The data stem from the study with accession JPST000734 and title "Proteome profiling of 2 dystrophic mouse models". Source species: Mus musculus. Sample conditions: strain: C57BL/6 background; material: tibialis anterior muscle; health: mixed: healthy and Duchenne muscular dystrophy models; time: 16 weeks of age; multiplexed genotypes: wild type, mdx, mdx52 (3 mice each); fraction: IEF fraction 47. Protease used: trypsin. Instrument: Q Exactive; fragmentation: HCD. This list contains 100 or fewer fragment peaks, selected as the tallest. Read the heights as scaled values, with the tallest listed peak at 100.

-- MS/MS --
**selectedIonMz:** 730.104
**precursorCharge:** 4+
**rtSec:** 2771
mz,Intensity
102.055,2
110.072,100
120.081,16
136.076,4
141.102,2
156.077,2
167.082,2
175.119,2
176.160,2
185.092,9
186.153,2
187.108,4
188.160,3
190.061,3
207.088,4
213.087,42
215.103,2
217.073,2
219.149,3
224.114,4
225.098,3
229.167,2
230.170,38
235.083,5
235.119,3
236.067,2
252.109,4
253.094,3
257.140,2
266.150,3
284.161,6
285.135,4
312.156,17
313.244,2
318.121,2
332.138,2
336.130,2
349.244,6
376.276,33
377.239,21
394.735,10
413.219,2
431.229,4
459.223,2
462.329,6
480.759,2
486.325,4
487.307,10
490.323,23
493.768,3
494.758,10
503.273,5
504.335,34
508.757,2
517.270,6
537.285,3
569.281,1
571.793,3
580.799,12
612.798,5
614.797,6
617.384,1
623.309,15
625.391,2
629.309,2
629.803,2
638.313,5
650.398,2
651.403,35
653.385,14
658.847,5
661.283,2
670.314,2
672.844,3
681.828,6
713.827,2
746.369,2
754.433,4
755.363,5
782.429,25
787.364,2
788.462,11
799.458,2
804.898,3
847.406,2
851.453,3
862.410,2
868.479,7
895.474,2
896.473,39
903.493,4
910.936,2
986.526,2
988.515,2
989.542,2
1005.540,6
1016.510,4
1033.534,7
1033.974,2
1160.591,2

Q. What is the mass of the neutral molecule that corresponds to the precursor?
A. The calculation (m/z − 1.00728) × 4 returns 2916.387 Da.

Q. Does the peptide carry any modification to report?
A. Yes. What should be reported: a TMT 6/10/11-plex tag on the N-terminus, oxidation on M15 and a TMT 6/10/11-plex tag on K20.

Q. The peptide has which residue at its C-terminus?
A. That is lysine (K).

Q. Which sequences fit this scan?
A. (+229.16)-FIYENHPDVFSDSSM(+15.99)DHFQK(+229.16)
Confidence: almost certain

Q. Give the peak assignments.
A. 102.055 imm E, 110.072 imm H, 120.081 imm F, 136.076 imm Y, 185.092 int(PD-CO), 187.108 int(DV-CO), 213.087 int(PD), 215.103 int(DV), 224.114 int(NH-CO), 225.098 int(DH-CO), 230.170 whole tag, 235.119 int(HP), 252.109 int(NH), 253.094 int(DH), 257.140 int(HF-CO), 285.135 int(HF), 312.156 int(PDV), 349.244 a(1), 376.276 y(1), 377.239 b(1), 394.735 y(4)^2+, 459.223 int(PDVF), 462.329 a(2), 486.325 y(2)-H2O, 487.307 y(2)-NH3, 490.323 b(2), 504.335 y(2), 508.757 b(6)-NH3^2+, 517.270 b(6)^2+, 537.285 y(7)-CH4SO^2+, 569.281 y(7)^2+, 580.799 y(8)-CH4SO^2+, 612.798 y(8)^2+, 614.797 b(8)-NH3^2+, 623.309 b(8)^2+, 625.391 a(3), 638.313 y(9)-CH4SO^2+, 651.403 y(3), 653.385 b(3), 661.283 int(PDVFSD), 670.314 y(9)^2+, 672.844 b(9)^2+, 681.828 y(10)-CH4SO^2+, 713.827 y(10)^2+, 754.433 a(4), 755.363 y(11)-CH4SO^2+, 782.429 b(4), 787.364 y(11)^2+, 788.462 y(4), 847.406 b(12)^2+, 868.479 a(5), 896.473 b(5), 903.493 y(5), 986.526 y(6)-CH4SO, 1005.540 a(6), 1016.510 b(6)-NH3, 1033.534 b(6), 1160.591 y(8)-CH4SO

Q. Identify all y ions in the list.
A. y1, y2, y3, y4, y5, y7, y8, y9, y10 and y11.